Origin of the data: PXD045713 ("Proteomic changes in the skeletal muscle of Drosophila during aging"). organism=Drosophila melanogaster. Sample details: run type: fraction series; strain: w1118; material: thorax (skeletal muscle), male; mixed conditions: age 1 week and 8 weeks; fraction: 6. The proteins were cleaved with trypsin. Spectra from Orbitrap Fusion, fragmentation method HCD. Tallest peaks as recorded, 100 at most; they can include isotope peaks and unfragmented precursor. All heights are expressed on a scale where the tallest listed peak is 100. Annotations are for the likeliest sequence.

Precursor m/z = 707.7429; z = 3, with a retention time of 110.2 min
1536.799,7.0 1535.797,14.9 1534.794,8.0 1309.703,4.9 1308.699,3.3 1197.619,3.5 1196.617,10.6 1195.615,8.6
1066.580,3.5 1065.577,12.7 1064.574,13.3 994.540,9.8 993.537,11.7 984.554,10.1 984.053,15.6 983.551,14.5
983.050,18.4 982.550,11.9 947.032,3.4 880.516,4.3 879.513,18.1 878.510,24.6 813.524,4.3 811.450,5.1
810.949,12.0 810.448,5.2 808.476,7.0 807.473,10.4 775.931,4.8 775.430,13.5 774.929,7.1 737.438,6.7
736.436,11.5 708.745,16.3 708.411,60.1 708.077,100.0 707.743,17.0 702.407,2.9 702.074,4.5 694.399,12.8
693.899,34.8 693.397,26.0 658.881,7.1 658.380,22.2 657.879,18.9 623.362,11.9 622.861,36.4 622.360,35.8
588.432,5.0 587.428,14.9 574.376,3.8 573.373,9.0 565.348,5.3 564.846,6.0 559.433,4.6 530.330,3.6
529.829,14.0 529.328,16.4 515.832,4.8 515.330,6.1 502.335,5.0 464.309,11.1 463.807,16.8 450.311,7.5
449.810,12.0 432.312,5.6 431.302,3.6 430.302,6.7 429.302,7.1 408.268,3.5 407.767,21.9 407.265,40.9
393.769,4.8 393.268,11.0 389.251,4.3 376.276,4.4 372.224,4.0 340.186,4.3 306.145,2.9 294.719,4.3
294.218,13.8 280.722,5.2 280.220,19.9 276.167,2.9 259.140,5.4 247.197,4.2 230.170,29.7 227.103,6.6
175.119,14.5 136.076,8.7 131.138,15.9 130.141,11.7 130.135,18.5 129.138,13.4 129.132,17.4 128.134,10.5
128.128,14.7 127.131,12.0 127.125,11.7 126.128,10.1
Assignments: 175.119 (y1) | 276.167 (y2) | 389.251 (y3) | 502.335 (y4) | 573.373 (y5) | 736.436 (y6) | 807.473 (y7) | 878.510 (y8) | 993.537 (y9) | 1064.574 (y10) | 1195.615 (y11) | 1308.699 (y12) | 1534.794 (y14) | 587.428 (b1) | 294.218 (b1(2+)) | 813.524 (b3) | 407.265 (b3(2+)) | 463.807 (b4(2+)) | 529.328 (b5(2+)) | 564.846 (b6(2+)) | 622.360 (b7(2+)) | 657.879 (b8(2+)) | 693.397 (b9(2+)) | 774.929 (b10(2+)) | 810.448 (b11(2+)) | 259.140 (y2-17) | 372.224 (y3-17) | 559.433 (a1) | 702.074 (parent-17(3+)) | 707.743 (parent(3+)) | 227.103 (int PE) | 306.145 (int AAY) | 340.186 (int PEI) | 136.076 (Y immonium) | 230.170 (whole tag) | 126.128 (reporter) | 127.125 (reporter) | 127.131 (reporter) | 128.128 (reporter) | 128.134 (reporter) | 129.132 (reporter) | 129.138 (reporter) | 130.135 (reporter) | 130.141 (reporter) | 131.138 (reporter) | 294.719 (b1(2+) isotope) | 407.767 (b3(2+) isotope) | 408.268 (b3(2+) 2nd isotope) | 464.309 (b4(2+) isotope) | 529.829 (b5(2+) isotope) | 530.330 (b5(2+) 2nd isotope) | 565.348 (b6(2+) isotope) | 574.376 (y5 isotope) | 588.432 (b1 isotope) | 622.861 (b7(2+) isotope) | 623.362 (b7(2+) 2nd isotope) | 658.380 (b8(2+) isotope) | 658.881 (b8(2+) 2nd isotope) | 693.899 (b9(2+) isotope) | 694.399 (b9(2+) 2nd isotope) | 702.407 (parent-17(3+) isotope) | 737.438 (y6 isotope) | 808.476 (y7 isotope) | 879.513 (y8 isotope) | 880.516 (y8 2nd isotope) | 994.540 (y9 isotope) | 1065.577 (y10 isotope) | 1066.580 (y10 2nd isotope) | 1196.617 (y11 isotope) | 1197.619 (y11 2nd isotope) | 1309.703 (y12 isotope)
Best candidate: [TMT6plex]-K[TMT6plex]PEIMADAAYAILTR
Match confidence: 0.99
Chemical formula: C90[13C]8H163N21[15N]2O26S
Theoretical neutral mass: 2120.2069 Da
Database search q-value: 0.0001
From protein: Hydroxysteroid dehydrogenase-like protein 2 (Hsdl2, Q9VB10)
Position in protein: 220-234
Observed mass: 2120.207 Da
Order taken from the database: P2-E3